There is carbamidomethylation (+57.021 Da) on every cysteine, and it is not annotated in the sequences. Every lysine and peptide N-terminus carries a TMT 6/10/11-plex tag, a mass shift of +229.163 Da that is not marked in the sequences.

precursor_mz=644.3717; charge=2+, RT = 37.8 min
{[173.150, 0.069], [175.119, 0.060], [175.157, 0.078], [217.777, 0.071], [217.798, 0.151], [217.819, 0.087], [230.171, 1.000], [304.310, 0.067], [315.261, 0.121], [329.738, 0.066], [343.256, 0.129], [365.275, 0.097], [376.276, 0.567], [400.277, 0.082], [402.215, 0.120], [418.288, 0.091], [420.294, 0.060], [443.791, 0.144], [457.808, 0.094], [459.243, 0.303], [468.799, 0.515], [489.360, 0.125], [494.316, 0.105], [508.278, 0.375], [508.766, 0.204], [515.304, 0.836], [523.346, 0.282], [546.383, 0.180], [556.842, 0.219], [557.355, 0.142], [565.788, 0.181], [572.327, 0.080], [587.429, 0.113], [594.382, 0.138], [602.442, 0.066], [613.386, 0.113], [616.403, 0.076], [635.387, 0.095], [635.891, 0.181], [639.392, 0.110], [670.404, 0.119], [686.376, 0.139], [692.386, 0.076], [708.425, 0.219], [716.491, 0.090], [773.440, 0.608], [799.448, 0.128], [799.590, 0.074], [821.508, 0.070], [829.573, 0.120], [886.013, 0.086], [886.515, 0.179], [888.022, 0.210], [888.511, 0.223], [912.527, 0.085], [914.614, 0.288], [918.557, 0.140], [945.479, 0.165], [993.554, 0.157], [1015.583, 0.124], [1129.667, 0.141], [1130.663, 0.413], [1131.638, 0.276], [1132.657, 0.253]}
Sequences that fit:
1) IGN(+0.98)SYFK: almost certain
Mods: deamidation on N3; Elemental formula: C55[13C]8H96N10[15N]2O16; Precursor error: +0.9 ppm; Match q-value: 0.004; From protein: Stress-induced-phosphoprotein 1 (Stip1, O35814); Position in protein: 306-312; Organism: Rattus norvegicus; Observed mass: 1286.729 Da; Residues whose order the peaks leave open: S4-Y5
Peak assignments:
230.171 → intact tag
515.304 → b3
773.440 → y4
376.276 → y1
523.346 → y2
945.479 → y6
343.256 → b1
315.261 → a1
400.277 → b2

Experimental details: Biological source: Rattus norvegicus. Sample conditions: material: adenohypophysis; multiplexed conditions: negative control and GnRH (gonadorelin) treated. Digestion enzyme: trypsin. The measurements used Q Exactive HF as the mass spectrometer and HCD for fragmentation.